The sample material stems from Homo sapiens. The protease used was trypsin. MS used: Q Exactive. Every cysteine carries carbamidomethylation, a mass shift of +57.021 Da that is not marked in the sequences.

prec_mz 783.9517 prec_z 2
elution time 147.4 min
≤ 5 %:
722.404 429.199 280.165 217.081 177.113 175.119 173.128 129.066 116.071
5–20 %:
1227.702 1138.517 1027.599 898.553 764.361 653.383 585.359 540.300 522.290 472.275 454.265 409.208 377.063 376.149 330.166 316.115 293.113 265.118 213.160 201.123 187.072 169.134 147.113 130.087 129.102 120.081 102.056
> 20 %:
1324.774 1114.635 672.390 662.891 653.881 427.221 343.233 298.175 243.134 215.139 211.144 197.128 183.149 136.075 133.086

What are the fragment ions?
m/z 147.113: y1 +K
m/z 343.233: y3 +PV
m/z 472.275: y4 +E
m/z 585.359: y5 +L
m/z 672.390: y6 +S
m/z 898.553: y8 +IL
m/z 1027.599: y9 +E
m/z 1114.635: y10 +S
m/z 1227.702: y11 +L
m/z 1324.774: y12 +P
m/z 662.891: y12(2+)
m/z 243.134: b2 +EI
m/z 540.300: b5 +PLS
m/z 129.102: y1-18
m/z 130.087: y1-17
m/z 454.265: y4-18
m/z 653.881: y12-18(2+)
m/z 522.290: b5-18
m/z 102.056: a1
m/z 215.139: a2
m/z 169.134: internal PV-28
m/z 173.128: internal LS-28
m/z 183.149: internal IP-28
m/z 197.128: internal PV
m/z 201.123: internal LS
m/z 211.144: internal IP
m/z 217.081: internal SE
m/z 280.165: internal PLS-18
m/z 298.175: internal PLS
m/z 330.166: internal LSE
m/z 427.221: internal PLSE
m/z 653.383: internal PLSEIL

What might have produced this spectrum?
* EIPLSEILSLEPVK: 0.99

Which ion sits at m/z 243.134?
That peak, m/z 243.134, is b2: the first 2 residues (EI), charge 1+.

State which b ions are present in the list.
b2 and b5.